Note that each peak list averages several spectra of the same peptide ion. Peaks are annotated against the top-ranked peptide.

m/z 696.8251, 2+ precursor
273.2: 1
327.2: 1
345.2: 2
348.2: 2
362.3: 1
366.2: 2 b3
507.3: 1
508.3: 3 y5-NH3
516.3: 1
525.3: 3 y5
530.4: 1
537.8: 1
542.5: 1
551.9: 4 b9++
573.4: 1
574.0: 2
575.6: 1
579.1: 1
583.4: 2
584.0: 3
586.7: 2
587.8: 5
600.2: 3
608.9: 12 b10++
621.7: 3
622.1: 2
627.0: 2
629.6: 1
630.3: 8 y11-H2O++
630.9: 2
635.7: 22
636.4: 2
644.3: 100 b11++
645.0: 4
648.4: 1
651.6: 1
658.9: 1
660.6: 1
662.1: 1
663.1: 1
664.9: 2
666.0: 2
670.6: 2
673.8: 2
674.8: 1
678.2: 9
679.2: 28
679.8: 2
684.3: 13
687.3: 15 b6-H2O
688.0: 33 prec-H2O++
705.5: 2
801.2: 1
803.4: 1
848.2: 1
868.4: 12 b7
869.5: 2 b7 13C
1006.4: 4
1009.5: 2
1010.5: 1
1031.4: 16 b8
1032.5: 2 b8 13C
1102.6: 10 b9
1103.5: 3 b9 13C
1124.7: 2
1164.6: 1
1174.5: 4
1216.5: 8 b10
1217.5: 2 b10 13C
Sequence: DIHPELYYANAS (prob. 99%)
Mods: none; Share of listed intensity explained: 60%; Bond coverage: 6 of 11; Organism: Schizosaccharomyces pombe; Order not shown by the fragments: D1-H3, P4-Y7

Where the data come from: organism=Schizosaccharomyces pombe. Peptide fragmentation: CID. The fragment scans are low resolution (about ±0.5 m/z).